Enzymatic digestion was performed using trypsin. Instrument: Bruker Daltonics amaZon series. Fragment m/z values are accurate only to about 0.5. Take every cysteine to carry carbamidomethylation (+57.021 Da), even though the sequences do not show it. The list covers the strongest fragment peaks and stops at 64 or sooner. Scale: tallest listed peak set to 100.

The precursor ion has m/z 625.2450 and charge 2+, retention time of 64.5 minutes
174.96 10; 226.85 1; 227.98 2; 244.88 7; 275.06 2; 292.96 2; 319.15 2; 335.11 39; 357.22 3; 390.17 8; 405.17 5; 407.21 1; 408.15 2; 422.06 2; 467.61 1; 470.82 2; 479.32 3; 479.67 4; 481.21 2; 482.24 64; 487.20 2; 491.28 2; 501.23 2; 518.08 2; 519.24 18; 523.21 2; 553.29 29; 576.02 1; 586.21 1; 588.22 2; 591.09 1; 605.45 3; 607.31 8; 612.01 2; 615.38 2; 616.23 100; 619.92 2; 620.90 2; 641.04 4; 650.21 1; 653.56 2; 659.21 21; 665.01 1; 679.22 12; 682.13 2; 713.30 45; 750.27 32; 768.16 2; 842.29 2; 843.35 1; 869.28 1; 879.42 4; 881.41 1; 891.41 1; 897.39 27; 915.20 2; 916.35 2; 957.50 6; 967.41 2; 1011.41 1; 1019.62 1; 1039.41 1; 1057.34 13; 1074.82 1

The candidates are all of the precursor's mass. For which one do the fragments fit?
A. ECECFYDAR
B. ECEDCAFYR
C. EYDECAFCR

C

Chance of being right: 0.99
Matched peaks: y1 at 174.96; y2 at 335.11; y5^2+ at 357.22; b3-H2O at 390.17; y7^2+ at 479.67; y3 at 482.24; b4-H2O at 519.24; y4 at 553.29; precursor-H2O^2+ at 616.23; b5-H2O at 679.22; y5 at 713.30; b6-H2O at 750.27; b7-H2O at 897.39; y7 at 957.50; b8-H2O at 1057.34